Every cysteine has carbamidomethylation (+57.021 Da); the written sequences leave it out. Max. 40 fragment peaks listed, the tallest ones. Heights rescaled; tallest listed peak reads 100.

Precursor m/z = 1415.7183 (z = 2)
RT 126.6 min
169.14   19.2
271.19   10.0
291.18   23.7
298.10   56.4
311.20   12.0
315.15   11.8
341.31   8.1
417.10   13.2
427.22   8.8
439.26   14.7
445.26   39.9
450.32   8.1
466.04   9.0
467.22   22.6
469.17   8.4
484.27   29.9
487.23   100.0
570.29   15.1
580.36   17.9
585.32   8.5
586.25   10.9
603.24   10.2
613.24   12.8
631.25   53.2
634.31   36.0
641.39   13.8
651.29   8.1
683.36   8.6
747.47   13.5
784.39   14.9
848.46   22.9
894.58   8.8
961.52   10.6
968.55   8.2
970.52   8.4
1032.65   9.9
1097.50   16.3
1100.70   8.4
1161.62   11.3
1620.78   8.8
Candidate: GEPAEFPVNGVIAGW[Dioxidation]IEALTLM[Oxidation]PVGSK (0.40); alternatively something else (0.60)
Measured neutral mass: 2829.422 Da
Assigned peaks:
| m/z | ion |
|---|---|
| 169.14 | b2-H2O |
| 291.18 | y3 |
| 484.27 | b5 |
| 487.23 | y5 |
| 603.24 | a6 |
| 613.24 | b6-H2O |
| 631.25 | b6 |
| 634.31 | y6 |
| 747.47 | y7 |
| 848.46 | y8 |
| 961.52 | y9 |
| 970.52 | a10 |
| 1032.65 | y10 |
| 1097.50 | b11 |
| 1100.70 | y21++ |
| 1161.62 | y11 |
| 1620.78 | y15 |

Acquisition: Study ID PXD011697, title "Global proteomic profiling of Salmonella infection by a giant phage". The sample comes from Salmonella phage SPN3US. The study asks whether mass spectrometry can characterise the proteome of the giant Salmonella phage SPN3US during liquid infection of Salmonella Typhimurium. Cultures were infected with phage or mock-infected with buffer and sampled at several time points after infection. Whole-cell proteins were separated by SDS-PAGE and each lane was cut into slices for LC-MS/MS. Experimental condition: material: cells; medium: M9CA medium with glucose. Proteins were subjected to digestion with trypsin. Spectra were acquired on Orbitrap Fusion Lumos. Low-resolution MS/MS; allow 0.5 m/z on fragment masses.